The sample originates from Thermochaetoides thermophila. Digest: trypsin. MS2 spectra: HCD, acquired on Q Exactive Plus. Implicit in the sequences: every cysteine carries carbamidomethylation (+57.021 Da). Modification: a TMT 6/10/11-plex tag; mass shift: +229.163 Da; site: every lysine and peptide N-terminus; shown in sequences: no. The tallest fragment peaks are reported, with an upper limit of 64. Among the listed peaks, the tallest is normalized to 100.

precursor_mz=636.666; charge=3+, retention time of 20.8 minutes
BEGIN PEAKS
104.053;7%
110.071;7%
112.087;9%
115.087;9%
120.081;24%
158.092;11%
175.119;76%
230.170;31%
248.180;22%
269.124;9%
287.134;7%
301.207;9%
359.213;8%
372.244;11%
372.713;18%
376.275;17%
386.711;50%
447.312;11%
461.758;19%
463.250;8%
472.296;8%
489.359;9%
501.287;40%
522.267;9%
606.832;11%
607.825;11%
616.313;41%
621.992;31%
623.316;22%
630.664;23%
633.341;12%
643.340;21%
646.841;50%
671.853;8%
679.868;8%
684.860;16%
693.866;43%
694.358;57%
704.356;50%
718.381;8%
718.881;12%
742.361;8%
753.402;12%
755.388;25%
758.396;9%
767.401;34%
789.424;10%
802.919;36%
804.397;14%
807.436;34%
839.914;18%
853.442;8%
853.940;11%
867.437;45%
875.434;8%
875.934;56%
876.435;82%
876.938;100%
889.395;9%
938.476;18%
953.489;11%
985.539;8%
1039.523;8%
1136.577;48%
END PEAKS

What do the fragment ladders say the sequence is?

The precursor m/z of 636.666 at charge 3+ translates to a neutral mass of 1906.976 Da.

y series from the C-terminal end, starting value H2O + H+ (19.018):
y1 175.119: +156.101 = R
y? 522.267: +347.148 = a stretch that the mass alone does not identify
y? 623.316: +101.049 = T
y? 694.358: +71.042 = A
y? 807.436: +113.078 = L/I
y? 938.476: +131.040 = M
y? 1039.523: +101.047 = T
y? 1136.577: +97.054 = P
Remaining mass between the last y ion and MH+: 771.41 = a stretch that the mass alone does not identify

b fragments, read from the N-terminus, starting with one proton (1.007):
b1 301.207: +300.200 = A with the terminal +229.16
b2 372.244: +71.037 = A
b3 501.287: +129.043 = E
b4 616.313: +115.026 = D

Across the two ladders, b 616.313 to the complement of y 1136.577: 156.10 = R

From these steps alone: AAEDRPTMLAT{347.148}R. L = Leu or Ile.

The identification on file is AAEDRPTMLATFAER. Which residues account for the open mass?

347.148 = FAE (calculated 347.148)
Whole peptide: calculated 1906.977 Da, measured 1906.976.

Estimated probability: 0.99
Peak annotations:
104.053  imm. M
112.087  imm. R-NH3
120.081  imm. F
158.092  y1-NH3
175.119  y1
230.170  cleaved tag
287.134  y2-NH3
301.207  b1
372.244  b2
386.711  b5 2+
501.287  b3
522.267  y4
607.825  b9 2+
616.313  b4
623.316  y5
630.664  precursor-H2O 3+
643.340  b10 2+
646.841  y11 2+
684.860  b11-H2O 2+
693.866  b11 2+
694.358  y6
704.356  y12 2+
755.388  b5-NH3
758.396  b12-H2O 2+
767.401  b12 2+
789.424  y7-H2O
802.919  b13 2+
804.397  y14 2+
807.436  y7
867.437  b14 2+
938.476  y8
953.489  b7-NH3
1039.523  y9
1136.577  y10